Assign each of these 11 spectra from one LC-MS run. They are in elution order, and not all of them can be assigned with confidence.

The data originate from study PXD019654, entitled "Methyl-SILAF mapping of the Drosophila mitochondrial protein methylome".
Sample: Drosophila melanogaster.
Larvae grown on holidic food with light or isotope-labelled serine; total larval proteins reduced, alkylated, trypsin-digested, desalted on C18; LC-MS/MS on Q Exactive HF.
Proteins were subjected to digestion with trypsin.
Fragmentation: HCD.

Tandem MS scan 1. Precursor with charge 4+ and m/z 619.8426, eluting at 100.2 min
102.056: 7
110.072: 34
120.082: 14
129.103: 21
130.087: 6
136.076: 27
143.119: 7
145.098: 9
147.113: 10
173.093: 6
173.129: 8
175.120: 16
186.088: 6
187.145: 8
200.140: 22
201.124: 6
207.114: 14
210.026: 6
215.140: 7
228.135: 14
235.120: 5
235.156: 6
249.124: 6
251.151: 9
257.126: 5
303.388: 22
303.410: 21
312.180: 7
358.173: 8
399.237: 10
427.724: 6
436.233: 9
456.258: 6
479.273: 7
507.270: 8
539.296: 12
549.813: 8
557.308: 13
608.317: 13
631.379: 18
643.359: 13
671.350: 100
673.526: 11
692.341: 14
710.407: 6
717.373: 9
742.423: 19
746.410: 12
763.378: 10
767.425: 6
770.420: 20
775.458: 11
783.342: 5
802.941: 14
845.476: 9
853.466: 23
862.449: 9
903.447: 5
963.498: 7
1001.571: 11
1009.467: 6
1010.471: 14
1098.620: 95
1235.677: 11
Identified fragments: 175.120 (y1), 631.379 (y5), 746.410 (y6), 845.476 (y7), 1001.571 (y9), 1098.620 (y10), 549.813 (y10++), 1235.677 (y11), 710.407 (y13++), 767.425 (y14++), 802.941 (y15++), 853.466 (y16++), 399.237 (b3), 456.258 (b4), 557.308 (b5), 671.350 (b6), 770.420 (b7), 436.233 (b8++), 539.296 (b5-H2O), 427.724 (b8-NH3++), 643.359 (a6), 742.423 (a7), 145.098 (int. TA-CO), 173.093 (int. TA), 173.129 (int. VT-CO), 186.088 (int. AN), 201.124 (int. VT), 235.120 (int. HP), 251.151 (int. LH), 257.126 (int. ANA), 358.173 (int. TANA), 102.056 (immonium E), 110.072 (immonium H)
Sequence: RLEGTNVTANALHPGVVDTEIIR isolated at M+1, probability 99%
Share of listed intensity explained: 61%; Taxon: Drosophila melanogaster; Neutral mass: 2475.341 Da (M+1 peak)

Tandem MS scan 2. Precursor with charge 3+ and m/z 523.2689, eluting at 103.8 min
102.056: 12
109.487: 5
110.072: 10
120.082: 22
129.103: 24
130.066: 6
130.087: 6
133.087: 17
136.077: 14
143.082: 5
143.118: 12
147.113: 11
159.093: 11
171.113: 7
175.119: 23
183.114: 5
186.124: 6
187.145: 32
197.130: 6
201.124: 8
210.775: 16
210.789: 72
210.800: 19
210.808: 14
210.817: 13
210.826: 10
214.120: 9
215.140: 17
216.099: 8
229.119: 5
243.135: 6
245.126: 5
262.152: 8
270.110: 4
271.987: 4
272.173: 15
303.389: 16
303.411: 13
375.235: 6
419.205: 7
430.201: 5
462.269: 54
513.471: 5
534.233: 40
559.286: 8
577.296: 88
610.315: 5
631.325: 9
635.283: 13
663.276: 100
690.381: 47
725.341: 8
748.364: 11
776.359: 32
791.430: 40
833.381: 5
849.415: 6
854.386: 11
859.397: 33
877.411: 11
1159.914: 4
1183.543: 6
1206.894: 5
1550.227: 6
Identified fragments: 175.119 (y1), 262.152 (y2), 375.235 (y3), 462.269 (y4), 577.296 (y5), 690.381 (y6), 791.430 (y7), 419.205 (b3), 534.233 (b4), 663.276 (b5), 776.359 (b6), 877.411 (b7), 245.126 (y2-NH3), 559.286 (y5-H2O), 859.397 (b7-H2O), 430.201 (b7-H2O++), 635.283 (a5), 748.364 (a6), 849.415 (a7), 183.114 (int. SL-H2O), 187.145 (int. IT-CO), 197.130 (int. IT-H2O), 201.124 (int. SL), 215.140 (int. IT), 229.119 (int. LD), 243.135 (int. EI), 102.056 (immonium E), 120.082 (immonium F)
Sequence: RFDDEITLDSLSR isolated at M+1, probability 99%
Share of listed intensity explained: 61%; Taxon: Drosophila melanogaster; Neutral mass: 1566.785 Da (M+1 peak)

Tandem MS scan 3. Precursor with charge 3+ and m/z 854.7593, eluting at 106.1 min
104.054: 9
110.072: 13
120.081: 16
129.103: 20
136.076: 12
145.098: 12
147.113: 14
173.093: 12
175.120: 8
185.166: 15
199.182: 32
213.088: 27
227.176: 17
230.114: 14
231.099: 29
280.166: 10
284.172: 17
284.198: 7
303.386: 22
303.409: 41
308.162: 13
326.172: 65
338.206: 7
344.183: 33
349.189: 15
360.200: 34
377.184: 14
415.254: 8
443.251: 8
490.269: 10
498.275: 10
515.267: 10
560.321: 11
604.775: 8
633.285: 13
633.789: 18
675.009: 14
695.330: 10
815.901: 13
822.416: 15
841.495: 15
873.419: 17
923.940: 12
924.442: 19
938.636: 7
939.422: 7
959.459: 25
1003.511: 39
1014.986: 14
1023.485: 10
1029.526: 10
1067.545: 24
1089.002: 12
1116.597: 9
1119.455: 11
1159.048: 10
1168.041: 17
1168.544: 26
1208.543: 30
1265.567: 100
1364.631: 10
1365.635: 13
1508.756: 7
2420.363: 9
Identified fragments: 175.120 (y1), 360.200 (y3), 1029.526 (y9), 515.267 (y9++), 695.330 (y13++), 815.901 (y15++), 873.419 (y16++), 923.940 (y17++), 959.459 (y18++), 1023.485 (y19++), 1089.002 (y20++), 1168.041 (y22++), 227.176 (b2), 284.198 (b3), 1159.048 (y22-H2O++), 498.275 (b5-H2O), 199.182 (a2), 104.054 (immonium M), 120.081 (immonium F), 924.442 (y17++ isotope), 1168.544 (y22++ isotope)
Sequence: LLGTMQATDQLSASDFPRPGDANR isolated at M+1, probability 99%
Share of listed intensity explained: 29%; Taxon: Drosophila melanogaster; Neutral mass: 2561.256 Da (M+1 peak)

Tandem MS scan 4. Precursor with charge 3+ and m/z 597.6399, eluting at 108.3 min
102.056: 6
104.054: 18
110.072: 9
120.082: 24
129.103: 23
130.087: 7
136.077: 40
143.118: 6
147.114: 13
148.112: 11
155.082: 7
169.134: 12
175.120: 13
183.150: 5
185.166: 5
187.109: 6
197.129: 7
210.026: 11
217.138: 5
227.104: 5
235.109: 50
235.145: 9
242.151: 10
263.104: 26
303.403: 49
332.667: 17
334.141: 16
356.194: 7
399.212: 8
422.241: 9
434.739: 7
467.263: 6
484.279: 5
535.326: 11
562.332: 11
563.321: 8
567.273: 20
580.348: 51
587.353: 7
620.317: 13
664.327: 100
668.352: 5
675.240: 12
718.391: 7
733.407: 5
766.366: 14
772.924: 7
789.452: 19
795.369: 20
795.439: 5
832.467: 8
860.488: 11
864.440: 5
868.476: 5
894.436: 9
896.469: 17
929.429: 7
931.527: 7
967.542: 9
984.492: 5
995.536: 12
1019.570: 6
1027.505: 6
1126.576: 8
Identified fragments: 175.120 (y1), 567.273 (y5), 664.327 (y6), 332.667 (y6++), 795.369 (y7), 894.436 (y8), 620.317 (b5), 733.407 (b6), 896.469 (b7), 995.536 (b8), 1126.576 (b9), 868.476 (a7), 967.542 (a8), 104.054 (immonium M), 120.082 (immonium F), 136.077 (immonium Y)
Sequence: KRYGDIYVMPGMFGR isolated at M+1, probability 99%
Share of listed intensity explained: 37%; Neutral mass: 1789.898 Da (M+1 peak)

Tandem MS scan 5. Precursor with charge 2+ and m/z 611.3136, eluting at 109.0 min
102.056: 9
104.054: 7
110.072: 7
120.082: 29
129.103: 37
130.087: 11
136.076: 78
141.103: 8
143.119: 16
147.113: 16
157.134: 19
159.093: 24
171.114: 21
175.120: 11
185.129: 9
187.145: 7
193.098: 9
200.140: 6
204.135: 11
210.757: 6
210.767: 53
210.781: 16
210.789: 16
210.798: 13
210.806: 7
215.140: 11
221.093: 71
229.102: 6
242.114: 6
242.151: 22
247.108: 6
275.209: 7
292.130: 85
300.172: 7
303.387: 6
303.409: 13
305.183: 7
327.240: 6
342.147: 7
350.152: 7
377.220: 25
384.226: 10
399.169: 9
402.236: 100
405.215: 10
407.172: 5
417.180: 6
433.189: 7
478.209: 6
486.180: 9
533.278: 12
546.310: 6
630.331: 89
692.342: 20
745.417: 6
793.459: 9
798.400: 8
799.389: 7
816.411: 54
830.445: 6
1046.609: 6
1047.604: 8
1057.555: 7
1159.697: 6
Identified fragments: 147.113 (y1), 204.135 (y2), 305.183 (y3), 402.236 (y4), 533.278 (y5), 630.331 (y6), 816.411 (y7), 1057.555 (y10), 221.093 (b2), 292.130 (b3), 405.215 (b4), 129.103 (y1-H2O), 130.087 (y1-NH3), 384.226 (y4-H2O), 798.400 (y7-H2O), 799.389 (y7-NH3), 193.098 (a2), 377.220 (a4), 157.134 (int. AI-CO), 185.129 (int. AI), 229.102 (int. PM), 242.151 (int. GAI), 300.172 (int. IW), 104.054 (immonium M), 136.076 (immonium Y), 159.093 (immonium W)
Sequence: YGAIWPMPTGK isolated at M+1, probability 99%
Share of listed intensity explained: 65%; Taxon: Drosophila melanogaster; Neutral mass: 1220.613 Da (M+1 peak)

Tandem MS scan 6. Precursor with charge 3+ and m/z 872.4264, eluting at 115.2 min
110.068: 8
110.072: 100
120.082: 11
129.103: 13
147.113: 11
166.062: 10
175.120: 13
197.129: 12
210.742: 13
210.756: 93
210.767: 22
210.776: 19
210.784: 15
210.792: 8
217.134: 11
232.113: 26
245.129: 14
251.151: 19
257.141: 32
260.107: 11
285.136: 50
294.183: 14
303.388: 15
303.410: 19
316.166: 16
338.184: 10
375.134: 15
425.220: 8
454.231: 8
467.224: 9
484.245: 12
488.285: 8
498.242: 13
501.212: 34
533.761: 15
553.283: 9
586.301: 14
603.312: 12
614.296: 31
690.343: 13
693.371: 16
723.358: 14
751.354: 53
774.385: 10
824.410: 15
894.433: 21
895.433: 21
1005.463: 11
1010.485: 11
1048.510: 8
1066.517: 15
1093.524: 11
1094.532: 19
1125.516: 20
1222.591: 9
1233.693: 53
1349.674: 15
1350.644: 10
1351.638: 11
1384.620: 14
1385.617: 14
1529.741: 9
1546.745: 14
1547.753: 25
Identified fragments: 147.113 (y1), 294.183 (y2), 425.220 (y3), 553.283 (y4), 690.343 (y5), 894.433 (y7), 1093.524 (y9), 1350.644 (y11), 1546.745 (y13), 285.136 (b2), 501.212 (b4), 614.296 (b5), 751.354 (b6), 498.242 (b8++), 1066.517 (b9), 533.761 (b9++), 1094.532 (b19++), 129.103 (y1-H2O), 1005.463 (y8-NH3), 1048.510 (b9-H2O), 257.141 (a2), 586.301 (a5), 723.358 (a6), 197.129 (int. PV), 217.134 (int. PF-CO), 232.113 (int. QM-CO), 245.129 (int. PF), 251.151 (int. IH), 260.107 (int. QM), 316.166 (int. PFA), 454.231 (int. PVEQ), 467.224 (int. TDIH), 110.072 (immonium H), 120.082 (immonium F), 895.433 (y7 isotope), 1351.638 (y11 isotope), 1547.753 (y13 isotope)
Sequence: HFTDIHPFAPVEQAQGFHQMFK isolated at M+3, probability 50%; HFTDIHPFAPVEQ(+0.98)AQGFHQMFK isolated at M+2, probability 40%; HFTDIHPFAPVEQAQ(+0.98)GFHQMFK isolated at M+2, probability 5%
Taxon: Drosophila melanogaster; Neutral mass: 2614.257 Da (M+3 peak)

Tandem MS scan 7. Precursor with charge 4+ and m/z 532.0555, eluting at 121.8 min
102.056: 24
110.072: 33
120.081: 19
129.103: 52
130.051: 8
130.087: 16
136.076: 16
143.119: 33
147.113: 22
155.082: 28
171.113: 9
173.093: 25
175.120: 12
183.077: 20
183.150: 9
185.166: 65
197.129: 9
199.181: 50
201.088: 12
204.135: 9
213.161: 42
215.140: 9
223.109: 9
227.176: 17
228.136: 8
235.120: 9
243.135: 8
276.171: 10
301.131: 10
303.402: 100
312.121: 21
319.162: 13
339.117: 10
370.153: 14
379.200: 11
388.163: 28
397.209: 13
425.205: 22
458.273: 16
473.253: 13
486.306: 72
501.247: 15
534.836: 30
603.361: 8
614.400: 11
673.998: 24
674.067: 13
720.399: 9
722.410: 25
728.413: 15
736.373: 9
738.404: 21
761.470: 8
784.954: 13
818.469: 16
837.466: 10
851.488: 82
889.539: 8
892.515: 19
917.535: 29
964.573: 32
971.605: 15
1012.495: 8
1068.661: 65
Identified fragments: 175.120 (y1), 276.171 (y2), 486.306 (y4), 614.400 (y5), 761.470 (y6), 971.605 (y8), 1068.661 (y9), 534.836 (y9++), 603.361 (y10++), 728.413 (y12++), 784.954 (y13++), 201.088 (b2), 183.077 (b2-H2O), 312.121 (b3-H2O), 425.205 (b4-H2O), 738.404 (b7-H2O), 102.056 (a1), 173.093 (a2), 370.153 (int. SYH-H2O), 388.163 (int. SYH), 501.247 (int. ISYH), 110.072 (immonium H), 120.081 (immonium F), 136.076 (immonium Y)
Sequence: EAELIISYHPPIFKPLTR isolated at M+1, probability 99%
Share of listed intensity explained: 37%; Taxon: Drosophila melanogaster; Neutral mass: 2124.193 Da (M+1 peak)

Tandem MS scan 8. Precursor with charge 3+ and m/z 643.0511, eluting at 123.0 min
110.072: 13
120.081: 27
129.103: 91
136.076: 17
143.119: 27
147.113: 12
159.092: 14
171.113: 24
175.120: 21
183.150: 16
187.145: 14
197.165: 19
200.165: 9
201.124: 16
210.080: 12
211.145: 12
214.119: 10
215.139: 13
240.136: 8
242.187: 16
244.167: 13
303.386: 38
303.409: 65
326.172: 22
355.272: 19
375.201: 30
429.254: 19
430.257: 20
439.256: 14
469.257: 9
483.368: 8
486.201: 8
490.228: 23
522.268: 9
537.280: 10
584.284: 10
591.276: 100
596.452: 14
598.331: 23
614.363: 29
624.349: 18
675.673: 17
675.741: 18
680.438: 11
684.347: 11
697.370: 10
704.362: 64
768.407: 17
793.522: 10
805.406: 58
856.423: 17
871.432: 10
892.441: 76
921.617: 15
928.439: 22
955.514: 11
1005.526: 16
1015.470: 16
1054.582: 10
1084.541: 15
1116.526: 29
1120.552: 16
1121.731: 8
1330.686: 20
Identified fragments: 175.120 (y1), 375.201 (y3), 490.228 (y4), 591.276 (y5), 704.362 (y6), 805.406 (y7), 892.441 (y8), 1005.526 (y9), 1120.552 (y10), 1330.686 (y12), 242.187 (b2), 355.272 (b3), 483.368 (b4), 596.452 (b5), 921.617 (b8), 1121.731 (b10), 326.172 (int. PLD), 439.256 (int. LPLD)
Sequence: KIIKLPLDLSTLTDAER isolated at M+1, probability 99%
Share of listed intensity explained: 39%; Taxon: Drosophila melanogaster; Neutral mass: 1926.131 Da (M+1 peak)

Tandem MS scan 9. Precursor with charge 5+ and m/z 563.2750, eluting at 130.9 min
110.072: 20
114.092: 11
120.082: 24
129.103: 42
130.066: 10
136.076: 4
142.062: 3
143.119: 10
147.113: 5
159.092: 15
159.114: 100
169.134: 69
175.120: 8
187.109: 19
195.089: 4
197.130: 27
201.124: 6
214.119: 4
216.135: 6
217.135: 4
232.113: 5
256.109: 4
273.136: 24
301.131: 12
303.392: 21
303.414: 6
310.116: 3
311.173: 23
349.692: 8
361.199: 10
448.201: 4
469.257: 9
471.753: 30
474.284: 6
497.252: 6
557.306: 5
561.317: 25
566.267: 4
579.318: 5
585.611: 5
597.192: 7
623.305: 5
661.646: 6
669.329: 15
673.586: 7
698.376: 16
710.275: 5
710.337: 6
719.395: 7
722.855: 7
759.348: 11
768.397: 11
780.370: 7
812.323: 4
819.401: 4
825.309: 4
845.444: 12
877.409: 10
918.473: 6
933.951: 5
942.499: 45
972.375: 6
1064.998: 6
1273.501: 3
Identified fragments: 175.120 (y1), 361.199 (y2), 474.284 (y3), 561.317 (y4), 698.376 (y5), 349.692 (y5++), 845.444 (y6), 942.499 (y7), 471.753 (y7++), 579.318 (y9++), 722.855 (y12++), 780.370 (y13++), 566.267 (y14+++), 877.409 (y15++), 933.951 (y16++), 1064.998 (y18++), 710.337 (y18+++), 187.109 (b2), 159.114 (a2), 169.134 (int. VP-CO), 195.089 (int. GH), 197.130 (int. VP), 201.124 (int. SL), 214.119 (int. VN), 216.135 (int. SK), 273.136 (int. NW-CO), 301.131 (int. NW), 310.116 (int. GHD), 311.173 (int. PVN), 448.201 (int. NWF), 497.252 (int. PVNW), 759.348 (int. PVNWFD), 110.072 (immonium H), 120.082 (immonium F), 159.092 (immonium W)
Sequence: SVPVNWFDIGHDGDDSKPFHSLWR isolated at M+1, probability 98%
Share of listed intensity explained: 72%; Neutral mass: 2811.339 Da (M+1 peak)

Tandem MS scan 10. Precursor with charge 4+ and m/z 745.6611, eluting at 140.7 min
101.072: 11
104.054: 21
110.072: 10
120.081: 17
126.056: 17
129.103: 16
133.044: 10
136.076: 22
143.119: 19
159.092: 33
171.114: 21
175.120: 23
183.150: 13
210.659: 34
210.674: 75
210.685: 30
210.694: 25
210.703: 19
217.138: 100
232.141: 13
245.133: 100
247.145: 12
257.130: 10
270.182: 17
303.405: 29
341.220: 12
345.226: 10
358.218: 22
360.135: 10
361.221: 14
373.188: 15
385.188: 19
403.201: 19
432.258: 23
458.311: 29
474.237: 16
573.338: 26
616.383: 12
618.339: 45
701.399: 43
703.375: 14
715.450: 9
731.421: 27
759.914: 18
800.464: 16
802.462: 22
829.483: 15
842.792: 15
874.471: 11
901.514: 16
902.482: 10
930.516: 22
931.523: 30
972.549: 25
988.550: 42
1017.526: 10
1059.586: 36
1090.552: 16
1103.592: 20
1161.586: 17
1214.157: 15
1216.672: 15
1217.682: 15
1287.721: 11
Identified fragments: 175.120 (y1), 458.311 (y4), 573.338 (y5), 701.399 (y6), 800.464 (y7), 901.514 (y8), 972.549 (y9), 1103.592 (y10), 1216.672 (y11), 1287.721 (y12), 1214.157 (y23++), 874.471 (y25+++), 245.133 (b2), 358.218 (b3), 217.138 (a2), 403.201 (int. MATV), 101.072 (immonium Q), 104.054 (immonium M), 110.072 (immonium H), 1217.682 (y11 isotope)
Sequence: MLLPPPNVTGNLHLGHALMATVQDVIAR isolated at M+1, probability 85%; something else, probability 15%
Share of listed intensity explained: 38%; Taxon: Drosophila melanogaster; Neutral mass: 2978.615 Da (M+1 peak)

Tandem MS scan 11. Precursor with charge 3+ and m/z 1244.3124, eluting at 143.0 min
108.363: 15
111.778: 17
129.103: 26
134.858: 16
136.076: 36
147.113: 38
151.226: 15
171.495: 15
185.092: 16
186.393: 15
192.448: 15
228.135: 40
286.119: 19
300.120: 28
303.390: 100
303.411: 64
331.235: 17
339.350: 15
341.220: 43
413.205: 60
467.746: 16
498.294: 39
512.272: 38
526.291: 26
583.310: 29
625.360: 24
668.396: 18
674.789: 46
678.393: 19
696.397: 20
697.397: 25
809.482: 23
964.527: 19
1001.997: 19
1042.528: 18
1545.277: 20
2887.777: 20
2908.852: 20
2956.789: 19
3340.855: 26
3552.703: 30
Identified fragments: 147.113 (y1), 331.235 (y3), 413.205 (b4), 526.291 (b5), 625.360 (b6), 696.397 (b7), 809.482 (b8), 129.103 (y1-H2O), 678.393 (b7-H2O), 498.294 (a5), 300.120 (int. PSD), 512.272 (int. PSDIV), 583.310 (int. PSDIVA), 697.397 (b7 isotope)
Sequence: LPSDIVAINC(+57.02)FNPDLDPIWESFAADRNDVLLAK isolated at M+2, probability 50%; something else, probability 50%
Neutral mass: 3729.915 Da (M+2 peak)